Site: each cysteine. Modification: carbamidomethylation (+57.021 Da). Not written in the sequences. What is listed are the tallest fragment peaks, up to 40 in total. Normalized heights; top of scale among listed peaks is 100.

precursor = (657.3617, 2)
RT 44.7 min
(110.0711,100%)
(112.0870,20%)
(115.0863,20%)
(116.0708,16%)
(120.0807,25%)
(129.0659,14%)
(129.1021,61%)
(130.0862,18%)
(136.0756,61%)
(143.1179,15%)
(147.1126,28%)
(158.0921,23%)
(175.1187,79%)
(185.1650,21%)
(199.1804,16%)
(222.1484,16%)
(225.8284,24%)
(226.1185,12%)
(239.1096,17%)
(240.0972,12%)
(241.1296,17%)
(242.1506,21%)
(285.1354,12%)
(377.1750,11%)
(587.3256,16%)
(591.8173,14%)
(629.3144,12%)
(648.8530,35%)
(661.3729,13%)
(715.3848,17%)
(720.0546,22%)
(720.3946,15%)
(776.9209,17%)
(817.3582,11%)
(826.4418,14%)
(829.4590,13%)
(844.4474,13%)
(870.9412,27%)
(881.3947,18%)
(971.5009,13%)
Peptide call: RQ(+0.98)ELEQALGIR
Posterior probability: 0.20
Other candidates: RQELEQ(+0.98)ALGIR - 0.10; other - 0.70
The doubt is over which residue is modified.
Peak labels for the leading candidate: 112.0870 imm R-NH3; 158.0921 y1-NH3; 175.1187 y1; 648.8530 precursor-NH3++

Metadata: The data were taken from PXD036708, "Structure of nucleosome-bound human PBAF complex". The origin of the sample is Homo sapiens. Sample conditions: strain: Expi293F; material: purified recombinant PBAF complex bound to acetylated nucleosome; treatment: DSS cross-linking with ADP-BeF3. Digestion was done with trypsin. The mass spectrometer used was Q Exactive, with HCD as the fragmentation method.